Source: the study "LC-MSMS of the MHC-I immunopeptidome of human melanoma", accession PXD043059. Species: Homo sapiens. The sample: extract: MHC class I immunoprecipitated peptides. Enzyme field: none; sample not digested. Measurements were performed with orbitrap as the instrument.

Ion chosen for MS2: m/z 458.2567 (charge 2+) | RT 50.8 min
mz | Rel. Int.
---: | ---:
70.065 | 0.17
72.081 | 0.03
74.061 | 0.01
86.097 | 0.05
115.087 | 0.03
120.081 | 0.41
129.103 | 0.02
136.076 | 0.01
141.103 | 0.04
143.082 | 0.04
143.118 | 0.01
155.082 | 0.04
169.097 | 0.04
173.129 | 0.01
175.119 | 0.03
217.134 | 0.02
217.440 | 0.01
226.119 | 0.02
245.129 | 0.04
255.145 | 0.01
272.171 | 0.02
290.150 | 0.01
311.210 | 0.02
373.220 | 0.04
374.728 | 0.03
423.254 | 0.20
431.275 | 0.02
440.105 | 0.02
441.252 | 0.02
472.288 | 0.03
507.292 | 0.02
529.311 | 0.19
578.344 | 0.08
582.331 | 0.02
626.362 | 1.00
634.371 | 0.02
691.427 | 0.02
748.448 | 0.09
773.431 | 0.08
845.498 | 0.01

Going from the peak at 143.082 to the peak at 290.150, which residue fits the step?
Between the peaks lies a gap of 147.068, matching phenylalanine (F), for which the residue mass is 147.068.

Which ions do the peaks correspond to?
- 70.065: immonium P
- 72.081: immonium V
- 74.061: immonium T
- 115.087: a2
- 120.081: immonium F
- 143.082: b2
- 155.082: int. PG
- 175.119: y1
- 217.134: int. FP-CO
- 245.129: int. FP
- 255.145: y2-NH3
- 272.171: y2
- 290.150: b3
- 373.220: y3
- 472.288: y4
- 529.311: y5
- 626.362: y6
- 773.431: y7

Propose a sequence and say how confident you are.
AAFPGVTPR
Est. probability: 99%

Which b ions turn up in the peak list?
b2 and b3.